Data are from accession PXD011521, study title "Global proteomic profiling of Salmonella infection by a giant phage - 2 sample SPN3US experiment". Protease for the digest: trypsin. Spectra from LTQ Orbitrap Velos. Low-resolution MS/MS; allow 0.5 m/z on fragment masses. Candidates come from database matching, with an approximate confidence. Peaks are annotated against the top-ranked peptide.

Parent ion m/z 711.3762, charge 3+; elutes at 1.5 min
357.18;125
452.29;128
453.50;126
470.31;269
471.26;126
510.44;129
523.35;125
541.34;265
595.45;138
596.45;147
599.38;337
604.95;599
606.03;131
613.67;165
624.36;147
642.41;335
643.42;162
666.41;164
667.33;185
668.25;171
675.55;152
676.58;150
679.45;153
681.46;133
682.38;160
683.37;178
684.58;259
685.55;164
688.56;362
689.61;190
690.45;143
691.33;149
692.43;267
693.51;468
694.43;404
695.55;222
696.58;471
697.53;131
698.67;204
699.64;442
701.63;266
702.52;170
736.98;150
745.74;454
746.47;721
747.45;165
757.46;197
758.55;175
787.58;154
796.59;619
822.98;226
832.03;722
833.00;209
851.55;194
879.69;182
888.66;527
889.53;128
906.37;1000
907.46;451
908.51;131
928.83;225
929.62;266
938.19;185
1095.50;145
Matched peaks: 599.38 (y5); 746.47 (y6 +F); 906.37 (y7 +C(cam)); 510.44 (y8^2 +L); 596.45 (y10^2 +AT); 688.56 (y12^2 +PS); 745.74 (y13^2 +D); 796.59 (y14^2 +T); 832.03 (y15^2 +A); 888.66 (y16^2 +L); 938.19 (y17^2 +V); 357.18 (b4); 470.31 (b5 +L); 541.34 (b6 +A); 642.41 (b7 +T); 757.46 (b8 +D); 452.29 (b5-H2O); 523.35 (b6-H2O); 624.36 (b7-H2O); 604.95 (b13-H2O^2); 643.42 (b7 iso1); 747.45 (y6 iso1); 907.46 (y7 iso1)
Candidate peptides:
1. GTVVLATDPSATLC(cam)FPLIEK (confidence 99%)
Modified residues: carbamidomethylation on C14; Monoisotopic mass: 2131.1235 Da; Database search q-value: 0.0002; Measured neutral mass: 2131.107 Da; Order not shown by the fragments: G1-V3, P9-S10, A11-T12, P16-K20